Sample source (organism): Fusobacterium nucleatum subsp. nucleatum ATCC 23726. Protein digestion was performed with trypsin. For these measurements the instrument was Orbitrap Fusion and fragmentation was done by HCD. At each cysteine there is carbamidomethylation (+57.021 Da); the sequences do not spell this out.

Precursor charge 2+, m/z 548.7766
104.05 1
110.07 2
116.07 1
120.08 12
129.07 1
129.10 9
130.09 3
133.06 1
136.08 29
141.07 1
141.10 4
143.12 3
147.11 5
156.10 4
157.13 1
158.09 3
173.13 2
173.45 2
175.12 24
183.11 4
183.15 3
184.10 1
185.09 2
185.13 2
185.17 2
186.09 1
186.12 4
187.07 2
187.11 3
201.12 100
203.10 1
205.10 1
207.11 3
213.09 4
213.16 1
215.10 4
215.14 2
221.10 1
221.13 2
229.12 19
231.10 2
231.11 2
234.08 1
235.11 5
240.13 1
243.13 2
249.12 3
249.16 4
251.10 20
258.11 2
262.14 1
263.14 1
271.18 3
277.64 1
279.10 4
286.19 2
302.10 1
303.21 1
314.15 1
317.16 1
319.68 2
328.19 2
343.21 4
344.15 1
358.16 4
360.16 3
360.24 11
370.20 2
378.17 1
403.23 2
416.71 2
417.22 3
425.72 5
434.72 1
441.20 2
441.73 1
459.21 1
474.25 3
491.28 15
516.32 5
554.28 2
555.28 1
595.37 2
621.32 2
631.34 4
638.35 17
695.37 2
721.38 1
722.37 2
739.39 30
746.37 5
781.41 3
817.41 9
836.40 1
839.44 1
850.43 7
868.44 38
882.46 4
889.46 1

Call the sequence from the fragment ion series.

Precursor (2+) at m/z 548.7766: neutral mass 1095.539 Da.

From a start of water plus a proton (19.018), the y ions read from the C-terminal end:
y1 175.12: +156.10 = R
y2 303.21: +128.09 = K
y3 360.24: +57.03 = G
y4 491.28: +131.04 = M
y5 638.35: +147.07 = F
y6 739.39: +101.04 = T
y7 868.44: +129.05 = E
Taking the last y ion from MH+ leaves 228.11 = perhaps D + L/I, or E + V, or M + P (order unknown)

b ions: N-terminus first, starting mass one proton (1.007):
b2 229.12: +228.11 = perhaps D + L/I, or E + V, or M + P (order unknown)
b3 358.16: +129.04 = E
b4 459.21: +101.05 = T

So far the sequence reads [228.11]ETFMGKR, with masses in place of the unread parts.

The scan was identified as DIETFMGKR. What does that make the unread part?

228.11 = DI (calculated 228.111)
The peptide's calculated mass is 1095.538 Da.

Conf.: 99%
Peak assignments:
mz,ion
201.12,a2
868.44,y7
739.39,y6
175.12,y1
229.12,b2
638.35,y5
491.28,y4
120.08,F immonium
360.24,y3
850.43,y7-H2O
425.72,y7-H2O^2
186.12,internal-GK
213.09,internal-ET-H2O
343.21,y3-NH3
358.16,b3
474.25,y4-NH3
249.12,internal-TF
360.16,internal-ETF-H2O
158.09,y1-NH3
621.32,y5-NH3
221.13,internal-TF-CO
319.68,y5^2
722.37,y6-NH3
370.20,y6^2
441.20,b4-H2O
231.10,internal-ET
243.13,internal-IE
215.14,internal-IE-CO
231.11,internal-TF-H2O
286.19,y2-NH3
203.10,internal-ET-CO
303.21,y2
459.21,b4
721.38,y6-H2O
317.16,internal-MGK
378.17,internal-ETF
434.72,y7^2
104.05,M immonium
Probably co-isolated: GLYAAGEVTGGIHGANR/3 at m/z 548.28, with y4 417.22, y5 554.28, y8 781.41, y9 882.46